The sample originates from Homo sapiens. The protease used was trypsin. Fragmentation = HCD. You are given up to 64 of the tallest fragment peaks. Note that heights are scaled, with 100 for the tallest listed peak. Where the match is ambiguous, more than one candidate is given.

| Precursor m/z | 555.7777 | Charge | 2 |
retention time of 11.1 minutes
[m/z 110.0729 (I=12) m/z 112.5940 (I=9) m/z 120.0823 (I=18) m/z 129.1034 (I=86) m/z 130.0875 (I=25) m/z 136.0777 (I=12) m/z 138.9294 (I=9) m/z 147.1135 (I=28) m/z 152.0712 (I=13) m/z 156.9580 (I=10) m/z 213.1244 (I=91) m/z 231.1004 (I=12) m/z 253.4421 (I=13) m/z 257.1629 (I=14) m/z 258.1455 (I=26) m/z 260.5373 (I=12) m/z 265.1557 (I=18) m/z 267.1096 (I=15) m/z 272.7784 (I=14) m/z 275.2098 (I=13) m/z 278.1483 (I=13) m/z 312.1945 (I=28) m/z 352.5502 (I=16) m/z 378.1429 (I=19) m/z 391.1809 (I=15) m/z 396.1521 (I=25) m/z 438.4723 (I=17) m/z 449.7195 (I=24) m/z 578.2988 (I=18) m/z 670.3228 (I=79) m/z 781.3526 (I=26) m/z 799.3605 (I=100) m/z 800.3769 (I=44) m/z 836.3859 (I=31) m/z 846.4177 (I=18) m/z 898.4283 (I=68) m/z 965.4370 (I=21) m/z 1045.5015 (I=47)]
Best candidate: (ac)-GIVEHEEQK (99%)
Mods: acetylation on the N-terminus
Precursor error: +5.0 ppm
Matched intensity: 69%
Source protein: Splicing factor C9orf78 (C9orf78, Q9NZ63)
Protein's organism: Homo sapiens
Peak labels:
[m/z 110.0729 (I=12) [imm H] m/z 112.5940 (I=9) [unassigned] m/z 120.0823 (I=18) [unassigned] m/z 129.1034 (I=86) [y1-18] m/z 130.0875 (I=25) [y1-17] m/z 136.0777 (I=12) [unassigned] m/z 138.9294 (I=9) [unassigned] m/z 147.1135 (I=28) [y1] m/z 152.0712 (I=13) [unassigned] m/z 156.9580 (I=10) [unassigned] m/z 213.1244 (I=91) [b2] m/z 231.1004 (I=12) [unassigned] m/z 253.4421 (I=13) [unassigned] m/z 257.1629 (I=14) [y2-18] m/z 258.1455 (I=26) [y2-17] m/z 260.5373 (I=12) [unassigned] m/z 265.1557 (I=18) [unassigned] m/z 267.1096 (I=15) [int. EH] m/z 272.7784 (I=14) [unassigned] m/z 275.2098 (I=13) [unassigned] m/z 278.1483 (I=13) [unassigned] m/z 312.1945 (I=28) [b3] m/z 352.5502 (I=16) [unassigned] m/z 378.1429 (I=19) [int. EHE-18] m/z 391.1809 (I=15) [y6-18(2+)] m/z 396.1521 (I=25) [int. EHE] m/z 438.4723 (I=17) [unassigned] m/z 449.7195 (I=24) [y7(2+)] m/z 578.2988 (I=18) [b5] m/z 670.3228 (I=79) [y5] m/z 781.3526 (I=26) [y6-18] m/z 799.3605 (I=100) [y6] m/z 800.3769 (I=44) [unassigned] m/z 836.3859 (I=31) [b7] m/z 846.4177 (I=18) [unassigned] m/z 898.4283 (I=68) [y7] m/z 965.4370 (I=21) [unassigned] m/z 1045.5015 (I=47) [unassigned]]